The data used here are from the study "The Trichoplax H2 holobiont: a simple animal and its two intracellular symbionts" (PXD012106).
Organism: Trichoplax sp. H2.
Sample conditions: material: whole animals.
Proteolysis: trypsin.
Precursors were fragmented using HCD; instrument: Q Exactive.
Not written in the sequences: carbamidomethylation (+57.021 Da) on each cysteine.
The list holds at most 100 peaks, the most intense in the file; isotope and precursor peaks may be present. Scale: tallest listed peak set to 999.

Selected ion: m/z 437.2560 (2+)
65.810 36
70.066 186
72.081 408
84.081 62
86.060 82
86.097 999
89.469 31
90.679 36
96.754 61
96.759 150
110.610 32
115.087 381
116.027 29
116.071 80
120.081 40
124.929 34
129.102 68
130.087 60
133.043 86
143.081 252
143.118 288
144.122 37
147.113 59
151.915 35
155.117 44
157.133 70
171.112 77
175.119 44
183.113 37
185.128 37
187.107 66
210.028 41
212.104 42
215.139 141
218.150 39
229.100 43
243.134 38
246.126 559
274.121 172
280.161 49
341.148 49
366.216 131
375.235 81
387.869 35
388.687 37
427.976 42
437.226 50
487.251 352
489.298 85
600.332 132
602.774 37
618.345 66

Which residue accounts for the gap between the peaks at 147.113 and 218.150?
That is a gap of 71.037, so it matches alanine (A) (residue mass 71.037).

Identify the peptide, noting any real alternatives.
1. AALESAIAK | 0.98

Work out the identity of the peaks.
ion	m/z
K-NH3 immonium	84.081
L/I immonium	86.097
a2	115.087
y1-H2O	129.102
y1-NH3	130.087
b2	143.081
y1	147.113
y2	218.150
y7²⁺	366.216
y5	489.298
y6-H2O	600.332
y6	618.345

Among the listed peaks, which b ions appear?
b2.

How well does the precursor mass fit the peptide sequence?
That is an error of +0.8 ppm, since the calculated m/z is 437.2556.